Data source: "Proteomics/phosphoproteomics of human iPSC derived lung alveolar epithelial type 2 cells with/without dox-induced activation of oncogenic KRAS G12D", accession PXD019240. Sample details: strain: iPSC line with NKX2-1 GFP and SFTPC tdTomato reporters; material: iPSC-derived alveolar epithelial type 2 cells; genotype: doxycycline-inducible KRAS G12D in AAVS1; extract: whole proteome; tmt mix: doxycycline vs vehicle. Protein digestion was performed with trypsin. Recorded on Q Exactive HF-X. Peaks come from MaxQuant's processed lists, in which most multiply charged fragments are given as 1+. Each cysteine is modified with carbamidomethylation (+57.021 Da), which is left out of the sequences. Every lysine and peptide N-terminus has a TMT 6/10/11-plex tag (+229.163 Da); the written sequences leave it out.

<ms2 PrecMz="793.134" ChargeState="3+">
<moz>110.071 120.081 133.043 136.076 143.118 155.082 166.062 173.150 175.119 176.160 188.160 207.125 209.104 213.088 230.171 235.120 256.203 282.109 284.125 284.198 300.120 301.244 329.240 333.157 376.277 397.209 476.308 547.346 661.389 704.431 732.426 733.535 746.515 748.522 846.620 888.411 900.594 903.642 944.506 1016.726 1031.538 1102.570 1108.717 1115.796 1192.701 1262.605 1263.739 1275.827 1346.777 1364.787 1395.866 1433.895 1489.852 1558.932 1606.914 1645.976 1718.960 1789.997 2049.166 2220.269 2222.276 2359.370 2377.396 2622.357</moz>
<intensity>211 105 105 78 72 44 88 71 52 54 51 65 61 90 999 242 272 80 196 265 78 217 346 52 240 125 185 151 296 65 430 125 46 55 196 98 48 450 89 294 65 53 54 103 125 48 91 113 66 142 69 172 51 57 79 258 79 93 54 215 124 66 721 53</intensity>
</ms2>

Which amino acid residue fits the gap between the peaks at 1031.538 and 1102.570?
Between the peaks lies a gap of 71.032, matching alanine (A), for which the residue mass is 71.037.

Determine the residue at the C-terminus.
That is lysine (K).

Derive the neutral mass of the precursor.
2376.380 Da; that is (m/z − 1.00728) times 3.

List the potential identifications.
VFANAPDSACVIGLKK
Assignment confidence: firm, 99%

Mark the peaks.
120.081 -> imm(F), 133.043 -> imm(C(cam)), 213.088 -> internal-PD, 230.171 -> whole tag, 282.109 -> internal-PDS-H2O, 284.125 -> internal-APD, 284.198 -> internal-IGL, 300.120 -> internal-PDS, 301.244 -> a1, 329.240 -> b1, 333.157 -> internal-FAN, 376.277 -> y1, 476.308 -> b2, 547.346 -> b3, 661.389 -> b4, 704.431 -> a5, 732.426 -> b5, 733.535 -> y2, 846.620 -> y3, 903.642 -> y4, 944.506 -> b7, 1016.726 -> y5, 1031.538 -> b8, 1102.570 -> b9, 1115.796 -> y6, 1262.605 -> b10, 1275.827 -> y7, 1433.895 -> y9, 1645.976 -> y11, 2049.166 -> y15, 2377.396 -> precursor

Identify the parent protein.
ATP-dependent 6-phosphofructokinase, liver type (PFKL, P17858), residues 699 to 714.

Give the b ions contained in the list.
b1, b2, b3, b4, b5, b7, b8, b9 and b10.

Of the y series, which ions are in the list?
y1, y2, y3, y4, y5, y6, y7, y9, y11 and y15.

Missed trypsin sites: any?
1: after K15.